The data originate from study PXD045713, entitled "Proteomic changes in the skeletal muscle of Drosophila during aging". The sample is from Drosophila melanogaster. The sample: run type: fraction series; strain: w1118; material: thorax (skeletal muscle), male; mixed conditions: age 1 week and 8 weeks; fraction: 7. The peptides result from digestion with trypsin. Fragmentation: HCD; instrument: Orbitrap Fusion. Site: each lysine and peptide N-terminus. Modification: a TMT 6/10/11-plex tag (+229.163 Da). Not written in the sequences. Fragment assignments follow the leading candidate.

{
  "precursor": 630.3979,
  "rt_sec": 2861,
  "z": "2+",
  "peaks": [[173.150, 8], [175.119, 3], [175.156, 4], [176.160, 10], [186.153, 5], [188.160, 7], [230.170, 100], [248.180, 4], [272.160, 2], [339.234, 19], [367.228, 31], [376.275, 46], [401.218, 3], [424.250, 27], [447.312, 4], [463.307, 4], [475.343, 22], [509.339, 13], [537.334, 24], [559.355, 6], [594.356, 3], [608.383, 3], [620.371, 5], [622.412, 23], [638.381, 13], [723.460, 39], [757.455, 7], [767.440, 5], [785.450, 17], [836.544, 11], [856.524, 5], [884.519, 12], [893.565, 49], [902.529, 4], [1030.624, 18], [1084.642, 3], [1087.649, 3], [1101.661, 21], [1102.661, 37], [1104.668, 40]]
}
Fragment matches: 230.17 whole tag, 272.16 int(GIT), 339.23 a(1), 367.23 b(1), 376.28 y(1), 424.25 b(2), 475.34 y(2), 509.34 a(3), 537.33 b(3), 620.37 b(4)-H2O, 622.41 y(3), 638.38 b(4), 723.46 y(4), 757.46 a(5), 767.44 b(5)-H2O, 785.45 b(5), 836.54 y(5), 856.52 a(6), 884.52 b(6), 893.57 y(6)
Putative peptide: HGITFVK
Estimated confidence: 99%
Other contenders: none found
Error: +0.7 ppm; Bonds covered: 6 of 6; Organism: Drosophila melanogaster; Neutral mass: 1258.781 Da